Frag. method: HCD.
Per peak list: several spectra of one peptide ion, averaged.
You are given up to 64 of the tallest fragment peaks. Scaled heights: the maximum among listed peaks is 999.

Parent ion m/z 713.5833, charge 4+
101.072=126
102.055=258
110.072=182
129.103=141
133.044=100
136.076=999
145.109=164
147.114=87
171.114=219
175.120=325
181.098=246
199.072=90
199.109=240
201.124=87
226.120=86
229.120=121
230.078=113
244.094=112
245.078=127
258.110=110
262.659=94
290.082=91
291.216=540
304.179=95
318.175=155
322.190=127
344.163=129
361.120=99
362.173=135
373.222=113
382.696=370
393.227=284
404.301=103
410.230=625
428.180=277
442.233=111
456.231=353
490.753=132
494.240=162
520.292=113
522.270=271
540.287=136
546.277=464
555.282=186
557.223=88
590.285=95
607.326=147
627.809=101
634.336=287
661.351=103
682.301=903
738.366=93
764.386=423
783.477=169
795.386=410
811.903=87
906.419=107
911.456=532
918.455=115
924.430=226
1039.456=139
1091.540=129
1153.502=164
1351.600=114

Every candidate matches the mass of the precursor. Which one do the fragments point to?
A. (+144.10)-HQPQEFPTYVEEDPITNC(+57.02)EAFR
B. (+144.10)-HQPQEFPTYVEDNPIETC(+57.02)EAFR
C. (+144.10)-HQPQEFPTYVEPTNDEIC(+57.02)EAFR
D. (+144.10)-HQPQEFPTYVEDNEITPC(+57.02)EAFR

C
The b and y ions that match come to 13 for A, 13 for B, 17 for C and 13 for D.

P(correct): 99%
Annotated peaks: y1 +R (175.120); y2 +F (322.190); y3 +A (393.227); y4 +E (522.270); y5 +C(+57.02) (682.301); y6 +I (795.386); y7 +E (924.430); y8 +D (1039.456); y9 +N (1153.502); y11 +PT (1351.600); b2 +(+144.10)-HQ (410.230); b4^2+ +PQ (318.175); b5 +E (764.386); b5^2+ (382.696); b6 +F (911.456); b6^2+ (456.231); b8^2+ +PT (555.282); y2-H2O (304.179); y7-H2O (906.419); b8-H2O (1091.540); b8-H2O^2+ (546.277); b9-H2O^2+ (627.809); PT-CO internal (171.114); PT-H2O internal (181.098); PT internal (199.109); VE-CO internal (201.124); QP internal (226.120); VE internal (229.120); ND internal (230.078); DE internal (245.078); QE internal (258.110); C(+57.02)E internal (290.082); PTY-H2O internal (344.163); C(+57.02)EA internal (361.120); PTY internal (362.173); PTND internal (428.180); PTNDE internal (557.223); PTYVE internal (590.285); Q immonium (101.072); E immonium (102.055); H immonium (110.072); C(cam) immonium (133.044); Y immonium (136.076); whole tag (145.109)